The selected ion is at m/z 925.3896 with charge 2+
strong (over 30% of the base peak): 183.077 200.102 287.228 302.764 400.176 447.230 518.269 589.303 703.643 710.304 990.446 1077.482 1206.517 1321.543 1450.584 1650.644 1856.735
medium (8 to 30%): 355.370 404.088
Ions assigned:
200.102,b_2+
990.446,y_11+
1077.482,y_12+
1321.543,y_14+
518.269,y_6+
447.230,y_5+
1206.517,y_13+
1450.584,y_15+
589.303,y_7+
1650.644,y_17+
183.077,b_2-NH3+
400.176,b_4+
Likeliest peptide: AQAEEDESGSEQAAGAGRS, probability 0.99
Mods: none
Explained intensity: 71%
Bonds covered: 9 of 18
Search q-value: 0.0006

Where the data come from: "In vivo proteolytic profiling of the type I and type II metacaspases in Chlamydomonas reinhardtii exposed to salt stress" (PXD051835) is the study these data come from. The sample was prepared from Chlamydomonas reinhardtii. Digestion of the proteins employed trypsin. The spectra come from Q Exactive HF, and fragmentation was by HCD.